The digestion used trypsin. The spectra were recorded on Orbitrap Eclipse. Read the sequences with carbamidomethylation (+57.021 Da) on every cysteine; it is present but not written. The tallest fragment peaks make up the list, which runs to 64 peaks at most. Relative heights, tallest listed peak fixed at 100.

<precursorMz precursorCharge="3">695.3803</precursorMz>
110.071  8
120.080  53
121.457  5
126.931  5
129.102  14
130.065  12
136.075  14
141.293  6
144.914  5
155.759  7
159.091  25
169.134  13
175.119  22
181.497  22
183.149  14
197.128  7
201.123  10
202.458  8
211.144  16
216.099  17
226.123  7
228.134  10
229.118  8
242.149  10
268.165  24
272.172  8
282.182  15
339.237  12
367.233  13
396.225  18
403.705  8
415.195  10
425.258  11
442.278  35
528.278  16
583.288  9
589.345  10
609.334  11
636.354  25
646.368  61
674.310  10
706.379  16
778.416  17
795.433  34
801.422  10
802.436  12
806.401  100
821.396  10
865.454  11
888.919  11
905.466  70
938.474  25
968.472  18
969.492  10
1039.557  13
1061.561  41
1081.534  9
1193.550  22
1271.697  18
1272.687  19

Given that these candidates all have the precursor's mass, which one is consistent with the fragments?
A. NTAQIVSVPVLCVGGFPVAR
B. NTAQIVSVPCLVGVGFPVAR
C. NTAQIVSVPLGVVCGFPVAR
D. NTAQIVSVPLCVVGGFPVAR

(C)

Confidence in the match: 0.99
Fragment annotation:
120.080 immonium F
169.134 internal-VP-CO
175.119 y1
183.149 internal-PL-CO
197.128 internal-VP
211.144 internal-PL
216.099 b2
242.149 internal-QI
268.165 internal-PLG
367.233 internal-VPLG
403.705 y7^2+
415.195 b4
425.258 y4-NH3
442.278 y4
528.278 b5
589.345 y5
609.334 b6-H2O
636.354 y12^2+
646.368 y6
795.433 b8-H2O
806.401 y7
905.466 y8
1061.561 y10
1271.697 y12